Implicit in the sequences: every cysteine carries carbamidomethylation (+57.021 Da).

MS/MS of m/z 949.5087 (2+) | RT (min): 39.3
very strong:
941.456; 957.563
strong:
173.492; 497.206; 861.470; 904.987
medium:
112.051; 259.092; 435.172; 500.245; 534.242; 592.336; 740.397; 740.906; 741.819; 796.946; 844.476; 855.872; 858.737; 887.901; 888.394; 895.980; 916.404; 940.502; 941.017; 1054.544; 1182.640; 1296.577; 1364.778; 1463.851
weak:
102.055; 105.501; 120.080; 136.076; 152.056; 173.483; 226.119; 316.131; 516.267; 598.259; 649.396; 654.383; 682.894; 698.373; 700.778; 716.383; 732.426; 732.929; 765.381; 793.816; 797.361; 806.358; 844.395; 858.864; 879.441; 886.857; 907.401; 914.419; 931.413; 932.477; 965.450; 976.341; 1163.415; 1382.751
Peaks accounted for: 435.172 [y4], 534.242 [y5 +V], 844.395 [y8 +PNV], 941.456 [y9 +P], 1054.544 [y10 +L], 1182.640 [y11 +K], 1382.751 [y13 +SL], 516.267 [b5], 716.383 [b7 +SL], 844.476 [b8 +K], 957.563 [b9 +L], 1364.778 [b13], 682.894 [b13^2], 1463.851 [b14 +V], 732.426 [b14^2], 796.946 [b15^2 +E], 861.470 [b16^2 +E], 904.987 [b17^2 +S], 698.373 [b7-18], 895.980 [b17-18^2], 940.502 [precursor-18^2], 259.092 [int EE], 102.055 [immonium E], 732.929 [b14^2 M+1]
Proposed peptides:
#1 VSESLSLKLPPNVVEESA - confident, 99%
Modifications: none
Elemental formula: C83H140N20O30
Monoisotopic mass: 1897.0044 Da
Share of listed intensity explained: 54%
Bonds covered: 10 of 17
Protein's organism: Bos taurus
Observed mass: 1897.003 Da
Residues whose order the peaks leave open: V1-L5, S6-L7, P11-V13

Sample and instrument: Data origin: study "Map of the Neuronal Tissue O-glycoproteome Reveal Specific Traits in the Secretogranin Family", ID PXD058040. The sample under study is from Homo sapiens. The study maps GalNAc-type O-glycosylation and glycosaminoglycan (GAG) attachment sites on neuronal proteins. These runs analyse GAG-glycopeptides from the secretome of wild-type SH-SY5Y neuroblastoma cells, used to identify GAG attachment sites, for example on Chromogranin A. Recorded for this sample: strain: SH-SY5Y; material: conditioned culture medium (secretome); genotype: wild type; medium: serum-free RPMI. Proteins were cut into peptides with trypsin. Recorded with HCD fragmentation (instrument: Orbitrap Fusion).